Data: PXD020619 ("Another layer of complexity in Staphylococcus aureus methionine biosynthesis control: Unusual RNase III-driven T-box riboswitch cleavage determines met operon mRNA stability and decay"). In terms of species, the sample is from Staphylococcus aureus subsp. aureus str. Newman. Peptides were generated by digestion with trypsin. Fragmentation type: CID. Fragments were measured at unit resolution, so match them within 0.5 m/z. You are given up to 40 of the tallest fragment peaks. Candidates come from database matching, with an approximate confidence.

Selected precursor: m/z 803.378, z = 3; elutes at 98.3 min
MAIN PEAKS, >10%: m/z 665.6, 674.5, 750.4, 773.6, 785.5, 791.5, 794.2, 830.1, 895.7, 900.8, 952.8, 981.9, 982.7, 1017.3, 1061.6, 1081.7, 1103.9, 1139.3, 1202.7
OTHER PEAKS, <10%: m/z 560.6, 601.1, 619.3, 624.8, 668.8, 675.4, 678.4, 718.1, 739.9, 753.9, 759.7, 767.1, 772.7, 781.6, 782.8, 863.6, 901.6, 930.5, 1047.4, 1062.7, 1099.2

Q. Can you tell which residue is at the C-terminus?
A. L/I, leucine or isoleucine.

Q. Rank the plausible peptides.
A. NAKETEDGQFKVPTIMNEEDL
Certainty: near certain

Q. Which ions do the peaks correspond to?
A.
674.5 b12++
830.1 b15++
1081.7 b19++
1061.6 y9+
895.7 b16++
1017.3 b18++
1139.3 b20++
750.4 y6+
773.6 b14++ or y13-H2O++
952.8 b17++
665.6 b12-H2O++
1062.7 y9+ isotope
624.8 b11++
619.3 y5+
678.4 b18+++
601.1 y5-H2O+
560.6 b10++
863.6 y7+